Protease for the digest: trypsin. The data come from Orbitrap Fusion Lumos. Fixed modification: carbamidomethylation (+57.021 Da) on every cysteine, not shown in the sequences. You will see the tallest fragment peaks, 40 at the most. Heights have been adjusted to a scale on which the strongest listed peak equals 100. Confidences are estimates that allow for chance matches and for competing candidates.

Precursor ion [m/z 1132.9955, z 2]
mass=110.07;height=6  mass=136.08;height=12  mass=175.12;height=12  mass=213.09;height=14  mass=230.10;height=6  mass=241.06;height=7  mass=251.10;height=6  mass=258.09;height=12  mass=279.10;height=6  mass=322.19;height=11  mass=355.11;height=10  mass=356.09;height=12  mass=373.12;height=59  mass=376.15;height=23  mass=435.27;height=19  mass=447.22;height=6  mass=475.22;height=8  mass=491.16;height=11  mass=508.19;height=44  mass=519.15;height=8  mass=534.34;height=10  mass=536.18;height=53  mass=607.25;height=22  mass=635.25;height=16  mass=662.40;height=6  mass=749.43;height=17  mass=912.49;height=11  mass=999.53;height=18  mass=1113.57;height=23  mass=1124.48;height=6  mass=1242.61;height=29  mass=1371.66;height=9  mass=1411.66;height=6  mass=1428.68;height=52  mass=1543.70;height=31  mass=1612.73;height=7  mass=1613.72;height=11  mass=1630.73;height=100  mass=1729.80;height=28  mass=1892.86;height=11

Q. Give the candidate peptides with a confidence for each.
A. CPDYVSDGEENSYSQVLFR (prob. 0.99)

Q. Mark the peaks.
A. 175.12 = y1 | 322.19 = y2 | 435.27 = y3 | 534.34 = y4 | 662.40 = y5 | 749.43 = y6 | 912.49 = y7 | 999.53 = y8 | 1113.57 = y9 | 1242.61 = y10 | 1371.66 = y11 | 1428.68 = y12 | 1543.70 = y13 | 1630.73 = y14 | 1729.80 = y15 | 1892.86 = y16 | 258.09 = b2 | 373.12 = b3 | 536.18 = b4 | 635.25 = b5 | 1411.66 = y12-NH3 | 1612.73 = y14-H2O | 355.11 = b3-H2O | 230.10 = a2 | 508.19 = a4 | 607.25 = a5 | 1124.48 = p-NH3++ | 213.09 = internal-PD | 251.10 = internal-SY | 279.10 = internal-DY | 376.15 = internal-PDY | 475.22 = internal-PDYV | 136.08 = Y immonium | 1613.72 = y14-H2O 13C

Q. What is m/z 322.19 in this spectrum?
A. Peak m/z 322.19 -> y2: the last 2 residues (FR), charge 1+.

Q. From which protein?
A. histidine kinase (CTM46_06255, A0A2D3M6P6), residues 208 to 226; number of other genes with the same peptide: 10.

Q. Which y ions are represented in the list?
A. y1, y2, y3, y4, y5, y6, y7, y8, y9, y10, y11, y12, y13, y14, y15 and y16.